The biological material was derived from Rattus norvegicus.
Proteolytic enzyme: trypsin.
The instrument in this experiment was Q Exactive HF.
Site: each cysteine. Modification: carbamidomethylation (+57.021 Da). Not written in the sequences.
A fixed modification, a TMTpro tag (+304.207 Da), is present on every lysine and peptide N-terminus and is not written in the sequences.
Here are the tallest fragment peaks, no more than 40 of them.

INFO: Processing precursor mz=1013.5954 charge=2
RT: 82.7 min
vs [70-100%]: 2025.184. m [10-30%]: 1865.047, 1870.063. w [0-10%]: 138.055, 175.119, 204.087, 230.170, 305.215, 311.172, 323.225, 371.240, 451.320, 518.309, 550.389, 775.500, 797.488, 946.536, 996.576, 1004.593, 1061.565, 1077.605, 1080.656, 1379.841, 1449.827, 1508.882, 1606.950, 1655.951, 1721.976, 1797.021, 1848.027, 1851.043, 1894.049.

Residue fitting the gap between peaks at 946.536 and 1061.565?
That is a gap of 115.029, so it matches aspartate (D) (residue mass 115.027).

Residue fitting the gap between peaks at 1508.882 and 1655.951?
Taking the difference yields 147.069, in agreement with phenylalanine (F), residue mass 147.068.

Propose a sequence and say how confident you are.
DKLDTVVEFPVR, firm, 99%

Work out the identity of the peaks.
{"y1+": 175.119, "whole tag": 305.215, "y3+": 371.240, "y4+": 518.309, "y8+": 946.536, "prec-H2O++": 1004.593, "y9+": 1061.565, "b4+": 1080.656, "b7+": 1379.841, "b8+": 1508.882, "y11+": 1606.950, "b9+": 1655.951}

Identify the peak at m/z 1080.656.
It is b4+ at m/z 1080.656: the first 4 residues (DKLD), charge 1+.

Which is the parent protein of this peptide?
Ubiquitin carboxyl-terminal hydrolase 4 (Usp4, B2GUZ1), residues 834 to 845 (shared; other genes: 1).